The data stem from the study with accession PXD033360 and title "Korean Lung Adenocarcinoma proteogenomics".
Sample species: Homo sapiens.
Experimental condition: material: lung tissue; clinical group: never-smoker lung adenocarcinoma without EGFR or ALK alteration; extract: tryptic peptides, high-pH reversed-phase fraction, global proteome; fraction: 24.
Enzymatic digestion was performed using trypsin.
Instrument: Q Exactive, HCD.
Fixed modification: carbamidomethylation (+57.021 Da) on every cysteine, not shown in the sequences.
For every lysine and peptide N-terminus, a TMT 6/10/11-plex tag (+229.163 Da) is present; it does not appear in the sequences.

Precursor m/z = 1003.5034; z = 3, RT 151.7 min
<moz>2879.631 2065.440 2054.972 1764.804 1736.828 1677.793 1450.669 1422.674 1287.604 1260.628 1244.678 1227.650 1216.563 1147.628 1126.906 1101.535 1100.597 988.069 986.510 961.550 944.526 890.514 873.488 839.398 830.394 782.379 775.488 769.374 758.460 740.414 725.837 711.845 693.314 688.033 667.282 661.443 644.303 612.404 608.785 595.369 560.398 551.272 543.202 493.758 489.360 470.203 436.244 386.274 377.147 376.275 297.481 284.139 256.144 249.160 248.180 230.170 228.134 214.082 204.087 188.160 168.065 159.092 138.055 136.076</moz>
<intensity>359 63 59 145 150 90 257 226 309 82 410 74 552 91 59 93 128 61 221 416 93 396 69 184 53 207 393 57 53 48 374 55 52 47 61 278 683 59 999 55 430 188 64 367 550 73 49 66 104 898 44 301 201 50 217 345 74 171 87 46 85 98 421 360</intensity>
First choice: RLEENDDDAYLNSPWADNTALK (99%)
Calculated mass: 3007.4929 Da | Matched intensity: 79% | Protein match: Cilia- and flagella-associated protein 298 (CFAP298, P57076) | Protein's organism: Homo sapiens | Precursor neutral mass: 3007.488 Da | Order not shown by the fragments: L2-N5
What each peak is:
376.275 → y1
489.360 → y2
560.398 → y3
661.443 → y4
775.488 → y5
890.514 → y6
961.550 → y7
1147.628 → y8
1244.678 → y9
386.274 → b1
436.244 → b5++
986.510 → b6
493.758 → b6++
1101.535 → b7
551.272 → b7++
1216.563 → b8
608.785 → b8++
1287.604 → b9
644.303 → b9++
1450.669 → b10
725.837 → b10++
782.379 → b11++
1677.793 → b12
839.398 → b12++
758.460 → y5-NH3
873.488 → y6-NH3
944.526 → y7-NH3
1227.650 → y9-NH3
740.414 → b4-NH3
830.394 → b12-H2O++
1422.674 → a10
228.134 → int LN
256.144 → int PW-CO
284.139 → int PW
470.203 → int PWAD
136.076 → imm. Y
159.092 → imm. W
230.170 → intact tag